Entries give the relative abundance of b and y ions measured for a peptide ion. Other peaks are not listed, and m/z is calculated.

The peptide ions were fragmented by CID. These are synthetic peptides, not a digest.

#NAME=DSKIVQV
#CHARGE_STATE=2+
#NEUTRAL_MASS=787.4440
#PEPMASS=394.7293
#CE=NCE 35
1) 118.086: 13% = y(1)+
2) 203.066: 8% = b(2)+
3) 246.145: 21% = y(2)+
4) 331.161: 4% = b(3)+
5) 336.190: 72% = b(6)++
6) 337.216: 15% = y(6)++
7) 345.213: 14% = y(3)+
8) 444.245: 8% = b(4)+
9) 458.297: 5% = y(4)+
10) 543.314: 39% = b(5)+
11) 586.392: 10% = y(5)+
12) 671.372: 100% = b(6)+
13) 673.424: 2% = y(6)+

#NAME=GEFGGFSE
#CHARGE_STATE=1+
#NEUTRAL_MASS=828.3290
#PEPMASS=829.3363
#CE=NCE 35
1) 235.092: 1% = y(2)+
2) 334.140: 5% = b(3)+
3) 382.161: 6% = y(3)+
4) 391.161: 3% = b(4)+
5) 439.182: 5% = y(4)+
6) 448.183: 10% = b(5)+
7) 496.204: 23% = y(5)+
8) 595.251: 100% = b(6)+
9) 643.272: 88% = y(6)+
10) 682.283: 57% = b(7)+

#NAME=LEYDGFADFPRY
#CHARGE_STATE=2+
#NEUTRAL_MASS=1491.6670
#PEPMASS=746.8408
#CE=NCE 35
1) 243.134: 17% = b(2)+
2) 338.182: 4% = y(2)+
3) 406.197: 7% = b(3)+
4) 435.235: 74% = y(3)+
5) 486.732: 6% = y(8)++
6) 521.224: 17% = b(4)+
7) 544.246: 7% = y(9)++
8) 578.246: 7% = b(5)+
9) 582.303: 84% = y(4)+
10) 625.777: 61% = y(10)++
11) 656.304: 25% = b(11)++
12) 690.299: 36% = y(11)++
13) 697.330: 74% = y(5)+
14) 725.314: 72% = b(6)+
15) 768.367: 100% = y(6)+
16) 796.351: 16% = b(7)+
17) 911.378: 39% = b(8)+
18) 915.436: 22% = y(7)+
19) 972.457: 52% = y(8)+
20) 1058.447: 48% = b(9)+
21) 1087.484: 39% = y(9)+
22) 1155.499: 3% = b(10)+
23) 1250.548: 59% = y(10)+

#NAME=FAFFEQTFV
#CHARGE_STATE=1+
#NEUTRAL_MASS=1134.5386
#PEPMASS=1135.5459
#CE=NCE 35
1) 366.181: 2% = b(3)+
2) 494.261: 3% = y(4)+
3) 513.250: 2% = b(4)+
4) 623.304: 4% = y(5)+
5) 642.292: 7% = b(5)+
6) 770.351: 21% = b(6)+
7) 871.398: 45% = b(7)+
8) 917.440: 7% = y(7)+
9) 1018.467: 100% = b(8)+

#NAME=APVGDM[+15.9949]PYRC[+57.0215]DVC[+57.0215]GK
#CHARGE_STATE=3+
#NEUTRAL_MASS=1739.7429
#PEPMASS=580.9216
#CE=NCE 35
1) 169.097: 2% = b(2)+
2) 268.166: 2% = b(3)+
3) 440.214: 2% = b(5)+
4) 463.233: 5% = y(4)+
5) 639.766: 4% = b(11)++
6) 651.275: 17% = y(10)++
7) 708.789: 7% = y(11)++
8) 737.300: 86% = y(12)++
9) 738.291: 7% = y(6)+
10) 786.834: 100% = y(13)++
11) 835.360: 10% = y(14)++

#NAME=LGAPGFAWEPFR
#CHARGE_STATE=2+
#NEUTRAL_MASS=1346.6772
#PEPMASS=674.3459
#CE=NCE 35
1) 419.240: 10% = y(3)+
2) 543.293: 6% = b(6)+
3) 548.283: 9% = y(4)+
4) 553.775: 100% = y(9)++
5) 589.293: 17% = y(10)++
6) 614.330: 6% = b(7)+
7) 617.804: 1% = y(11)++
8) 734.362: 11% = y(5)+
9) 800.409: 5% = b(8)+
10) 805.399: 10% = y(6)+
11) 929.452: 7% = b(9)+
12) 952.468: 3% = y(7)+
13) 1009.489: 3% = y(8)+
14) 1106.542: 8% = y(9)+

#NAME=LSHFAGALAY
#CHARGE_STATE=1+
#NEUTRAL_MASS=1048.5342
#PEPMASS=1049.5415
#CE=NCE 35
1) 485.251: 3% = b(4)+
2) 556.288: 7% = b(5)+
3) 565.298: 1% = y(6)+
4) 613.309: 3% = b(6)+
5) 684.346: 28% = b(7)+
6) 712.366: 3% = y(7)+
7) 797.430: 64% = b(8)+
8) 849.425: 13% = y(8)+
9) 868.468: 100% = b(9)+

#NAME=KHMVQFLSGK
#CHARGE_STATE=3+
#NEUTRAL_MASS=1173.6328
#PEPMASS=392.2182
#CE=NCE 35
1) 146.087: 1% = y(3)++
2) 147.113: 4% = y(1)+
3) 199.104: 2% = b(3)++
4) 202.629: 8% = y(4)++
5) 204.134: 6% = y(2)+
6) 248.639: 12% = b(4)++
7) 266.161: 9% = b(2)+
8) 276.163: 13% = y(5)++
9) 291.166: 59% = y(3)+
10) 312.668: 11% = b(5)++
11) 340.192: 10% = y(6)++
12) 386.202: 81% = b(6)++
13) 397.202: 8% = b(3)+
14) 404.250: 48% = y(4)+
15) 442.744: 18% = b(7)++
16) 455.247: 8% = y(8)++
17) 486.260: 6% = b(8)++
18) 496.270: 17% = b(4)+
19) 514.771: 8% = b(9)++
20) 523.776: 10% = y(9)++
21) 551.319: 100% = y(5)+
22) 624.329: 7% = b(5)+
23) 679.377: 16% = y(6)+
24) 771.397: 4% = b(6)+

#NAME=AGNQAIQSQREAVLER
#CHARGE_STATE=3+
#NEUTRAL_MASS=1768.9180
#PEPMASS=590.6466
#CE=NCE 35
1) 243.109: 7% = b(3)+
2) 258.661: 1% = y(4)++
3) 304.162: 2% = y(2)+
4) 371.167: 8% = b(4)+
5) 417.246: 6% = y(3)+
6) 436.751: 12% = y(7)++
7) 442.204: 10% = b(5)+
8) 500.780: 7% = y(8)++
9) 516.314: 13% = y(4)+
10) 527.773: 8% = b(10)++
11) 544.296: 43% = y(9)++
12) 555.289: 27% = b(6)+
13) 608.326: 65% = y(10)++
14) 627.813: 6% = b(12)++
15) 664.868: 100% = y(11)++
16) 677.347: 11% = b(13)++
17) 683.347: 8% = b(7)+
18) 700.386: 99% = y(12)++
19) 716.394: 7% = y(6)+
20) 733.889: 2% = b(14)++
21) 764.416: 41% = y(13)++
22) 770.379: 6% = b(8)+
23) 798.410: 5% = b(15)++
24) 821.437: 11% = y(14)++
25) 849.948: 4% = y(15)++
26) 898.438: 2% = b(9)+

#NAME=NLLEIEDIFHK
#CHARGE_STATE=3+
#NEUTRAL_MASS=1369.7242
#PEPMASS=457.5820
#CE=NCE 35
1) 228.134: 6% = b(2)+
2) 341.218: 2% = b(3)+
3) 451.243: 4% = y(7)++
4) 515.764: 11% = y(8)++
5) 572.306: 100% = y(9)++
6) 628.848: 5% = y(10)++